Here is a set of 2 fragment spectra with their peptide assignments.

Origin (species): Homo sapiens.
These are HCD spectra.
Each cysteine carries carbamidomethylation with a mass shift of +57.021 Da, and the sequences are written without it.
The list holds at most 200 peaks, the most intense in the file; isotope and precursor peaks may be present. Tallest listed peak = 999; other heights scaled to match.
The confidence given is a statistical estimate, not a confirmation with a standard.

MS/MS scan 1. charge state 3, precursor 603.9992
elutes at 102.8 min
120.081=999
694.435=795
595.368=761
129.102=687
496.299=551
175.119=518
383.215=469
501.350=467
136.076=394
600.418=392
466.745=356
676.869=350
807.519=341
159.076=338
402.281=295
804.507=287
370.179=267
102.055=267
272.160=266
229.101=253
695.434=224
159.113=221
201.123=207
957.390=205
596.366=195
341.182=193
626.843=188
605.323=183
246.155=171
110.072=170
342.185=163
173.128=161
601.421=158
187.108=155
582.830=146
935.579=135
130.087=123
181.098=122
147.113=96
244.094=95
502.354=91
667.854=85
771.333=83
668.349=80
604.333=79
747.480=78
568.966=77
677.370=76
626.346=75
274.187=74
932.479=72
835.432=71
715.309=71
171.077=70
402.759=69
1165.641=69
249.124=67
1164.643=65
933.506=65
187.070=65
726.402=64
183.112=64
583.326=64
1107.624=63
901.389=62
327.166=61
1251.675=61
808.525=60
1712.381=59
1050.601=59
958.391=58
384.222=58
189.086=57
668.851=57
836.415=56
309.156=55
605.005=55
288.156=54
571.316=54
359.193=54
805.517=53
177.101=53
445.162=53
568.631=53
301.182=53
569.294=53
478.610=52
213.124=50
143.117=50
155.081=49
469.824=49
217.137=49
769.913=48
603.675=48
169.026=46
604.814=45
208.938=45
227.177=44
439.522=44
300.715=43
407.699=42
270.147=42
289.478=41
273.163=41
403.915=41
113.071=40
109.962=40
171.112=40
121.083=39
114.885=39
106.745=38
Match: TGLSVTSGGDQLVVLHAR
Confidence in the match: secure
Modified residues: none | Calculated monoisotopic mass: 1808.9745 Da | Mass error: +0.7 ppm | Explained intensity: 40% | From protein: Unconventional myosin-Ig (MYO1G, B0I1T2) | Position in protein: 917-934 | Stretches of unproven order: T1-G2
Peak annotations:
110.072: immonium H
159.076: b2
175.119: y1
246.155: y2
272.160: b3
273.163: b3 isotope
288.156: internal SVT
341.182: b4-H2O
359.193: b4
383.215: y3
384.222: y3 isotope
496.299: y4
582.830: y11²⁺
595.368: y5
596.366: y5 isotope
626.346: y12²⁺
667.854: y13-H2O²⁺
676.869: y13²⁺
677.370: y13²⁺ isotope
694.435: y6
695.434: y6 isotope
726.402: y14²⁺
769.913: y15²⁺
807.519: y7
808.525: y7 isotope
935.579: y8
1050.601: y9
1107.624: y10
1164.643: y11
1165.641: y11 isotope
1251.675: y12

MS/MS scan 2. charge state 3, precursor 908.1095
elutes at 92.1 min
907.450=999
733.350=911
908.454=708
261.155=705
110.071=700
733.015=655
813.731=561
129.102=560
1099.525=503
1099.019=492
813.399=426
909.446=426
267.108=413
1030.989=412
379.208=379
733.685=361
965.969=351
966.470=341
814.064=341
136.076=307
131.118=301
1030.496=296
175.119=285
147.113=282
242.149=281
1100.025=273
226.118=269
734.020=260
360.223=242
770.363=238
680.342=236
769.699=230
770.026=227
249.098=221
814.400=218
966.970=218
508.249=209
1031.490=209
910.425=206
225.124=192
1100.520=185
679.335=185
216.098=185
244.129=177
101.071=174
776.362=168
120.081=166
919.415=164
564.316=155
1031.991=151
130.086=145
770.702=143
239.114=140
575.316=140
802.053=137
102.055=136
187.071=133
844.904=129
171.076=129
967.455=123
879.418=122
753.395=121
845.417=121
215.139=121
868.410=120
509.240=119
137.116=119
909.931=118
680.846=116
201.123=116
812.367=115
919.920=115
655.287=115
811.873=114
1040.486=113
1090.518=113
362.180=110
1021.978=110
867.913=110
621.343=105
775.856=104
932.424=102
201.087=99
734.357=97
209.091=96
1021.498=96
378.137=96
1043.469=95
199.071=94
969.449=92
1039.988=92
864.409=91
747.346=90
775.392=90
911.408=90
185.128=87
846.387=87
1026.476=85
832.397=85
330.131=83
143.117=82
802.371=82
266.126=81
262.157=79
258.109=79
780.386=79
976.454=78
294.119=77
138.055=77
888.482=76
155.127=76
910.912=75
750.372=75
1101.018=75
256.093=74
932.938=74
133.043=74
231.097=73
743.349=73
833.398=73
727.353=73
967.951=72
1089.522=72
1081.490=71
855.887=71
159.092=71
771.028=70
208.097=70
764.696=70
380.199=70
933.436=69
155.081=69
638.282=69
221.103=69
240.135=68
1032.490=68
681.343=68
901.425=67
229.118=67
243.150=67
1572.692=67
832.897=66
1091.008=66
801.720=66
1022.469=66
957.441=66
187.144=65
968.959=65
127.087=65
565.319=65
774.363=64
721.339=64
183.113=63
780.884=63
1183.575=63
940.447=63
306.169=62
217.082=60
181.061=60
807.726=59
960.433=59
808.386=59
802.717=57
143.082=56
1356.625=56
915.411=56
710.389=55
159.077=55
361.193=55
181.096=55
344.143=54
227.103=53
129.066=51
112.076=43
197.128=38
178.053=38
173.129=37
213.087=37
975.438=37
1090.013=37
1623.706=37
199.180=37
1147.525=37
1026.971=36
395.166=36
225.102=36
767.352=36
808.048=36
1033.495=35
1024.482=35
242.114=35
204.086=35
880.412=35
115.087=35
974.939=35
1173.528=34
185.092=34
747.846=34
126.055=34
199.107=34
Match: (ac)-RKAQHELEEAEERADIAESQVNK
Confidence in the match: probable
Modified residues: acetylation on the N-terminus | Calculated monoisotopic mass: 2721.3318 Da | Mass error: -9.2 ppm | Explained intensity: 28% | From protein: Myosin-3 (MYH3, P11055) | Position in protein: 1898-1920 | Stretches of unproven order: R1-Q4, L7-E8, A10-E11, E12-D15, A17-E18, S19-Q20
Peak annotations:
101.071: immonium Q
102.055: immonium E
110.071: immonium H
129.102: y1-H2O
130.086: y1-NH3
147.113: y1
244.129: y2-NH3
261.155: y2
262.157: y2 isotope
330.131: internal EEA
360.223: y3
395.166: internal QHE
508.249: internal QHEL
575.316: y5
680.342: y12²⁺
680.846: y12²⁺ isotope
681.343: y12²⁺ 2nd isotope
775.392: y7
780.386: y14²⁺
780.884: y14²⁺ isotope
844.904: y15²⁺
888.482: y8
965.969: y17²⁺
966.470: y17²⁺ isotope
966.970: y17²⁺ 2nd isotope
1021.978: y18-NH3²⁺
1030.496: y18²⁺
1030.989: y18²⁺ isotope
1031.490: y18²⁺ 2nd isotope
1031.991: y18²⁺ 3rd isotope
1099.019: y19²⁺
1099.525: y19²⁺ isotope
1100.025: y19²⁺ 2nd isotope
1100.520: y19²⁺ 3rd isotope